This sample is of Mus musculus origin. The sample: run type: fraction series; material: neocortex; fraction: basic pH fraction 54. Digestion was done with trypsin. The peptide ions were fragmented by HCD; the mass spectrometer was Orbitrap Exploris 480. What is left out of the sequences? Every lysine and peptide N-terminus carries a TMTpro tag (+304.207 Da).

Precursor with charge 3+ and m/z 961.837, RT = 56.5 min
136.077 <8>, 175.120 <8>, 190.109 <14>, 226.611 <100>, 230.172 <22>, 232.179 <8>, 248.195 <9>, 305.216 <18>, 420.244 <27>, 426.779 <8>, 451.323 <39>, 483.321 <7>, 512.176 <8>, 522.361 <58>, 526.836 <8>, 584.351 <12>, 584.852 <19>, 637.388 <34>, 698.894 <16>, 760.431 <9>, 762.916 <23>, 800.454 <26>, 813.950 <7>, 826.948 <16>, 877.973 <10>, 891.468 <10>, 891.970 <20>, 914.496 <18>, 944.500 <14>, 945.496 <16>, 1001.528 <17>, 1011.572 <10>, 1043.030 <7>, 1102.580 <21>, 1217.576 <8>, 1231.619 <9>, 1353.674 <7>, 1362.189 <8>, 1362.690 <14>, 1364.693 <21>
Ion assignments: 451.323 (y1+); 522.361 (y2+); 637.388 (y3+); 800.454 (y4+); 914.496 (y5+); 1001.528 (y6+); 1102.580 (y7+); 1231.619 (y8+); 420.244 (b1+); 426.779 (b2++); 483.321 (b3++); 526.836 (b4++); 584.351 (b5++); 762.916 (b8++); 826.948 (b9++); 891.468 (b10++); 136.077 (imm Y); 305.216 (tag ion); 891.970 (b10++ isotope)
Peptide call: DKISDNNEQETSNYDAK
Posterior probability: 99%
Close rivals: none close
Elemental formula: C103[13C]21H198N26[15N]6O45
Explained intensity: 53%
Backbone bonds with an ion: 14 of 16
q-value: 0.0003
From protein: General transcription factor IIIC, polypeptide 3 (Gtf3c3, Q3TMP1)
Organism: Mus musculus
Order not shown by the fragments: N6-E8